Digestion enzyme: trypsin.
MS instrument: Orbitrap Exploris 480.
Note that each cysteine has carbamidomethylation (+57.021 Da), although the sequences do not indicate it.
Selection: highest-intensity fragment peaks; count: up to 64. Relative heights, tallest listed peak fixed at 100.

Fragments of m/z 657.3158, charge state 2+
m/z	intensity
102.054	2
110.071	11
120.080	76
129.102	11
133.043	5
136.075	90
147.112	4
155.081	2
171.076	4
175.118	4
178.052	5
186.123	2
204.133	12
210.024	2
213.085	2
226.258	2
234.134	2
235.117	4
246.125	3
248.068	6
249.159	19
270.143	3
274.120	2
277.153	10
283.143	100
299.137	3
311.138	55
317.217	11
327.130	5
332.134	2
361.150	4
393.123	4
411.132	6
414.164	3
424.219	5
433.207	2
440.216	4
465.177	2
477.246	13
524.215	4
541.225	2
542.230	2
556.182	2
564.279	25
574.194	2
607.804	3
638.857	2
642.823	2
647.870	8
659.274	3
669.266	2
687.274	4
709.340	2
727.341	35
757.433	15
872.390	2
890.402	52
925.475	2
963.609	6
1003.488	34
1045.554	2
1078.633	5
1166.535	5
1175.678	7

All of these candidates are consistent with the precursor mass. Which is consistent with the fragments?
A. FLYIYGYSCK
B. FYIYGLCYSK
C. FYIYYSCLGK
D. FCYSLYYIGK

C, which is FYIYYSCLGK. Matches (b and y ions) = 4 for A, 7 for B, 10 for C and 4 for D.

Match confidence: almost certain
Peaks accounted for:
120.08 Imm-F
129.10 y1-H2O
133.04 Imm-C(cam)
136.08 Imm-Y
147.11 y1
186.12 y2-H2O
204.13 y2
246.13 internal CL-CO
248.07 internal SC
249.16 internal YI-CO
274.12 internal CL
277.15 internal YI
283.14 a2
299.14 internal YY-CO
311.14 b2
317.22 y3
327.13 internal YY
361.15 internal SCL
393.12 internal YSC-H2O
411.13 internal YSC
414.16 internal YYS
424.22 b3
440.22 internal YIY
477.25 y4
524.22 internal YSCL
564.28 y5
574.19 internal YYSC
727.34 y6
872.39 y7-H2O
890.40 y7
1003.49 y8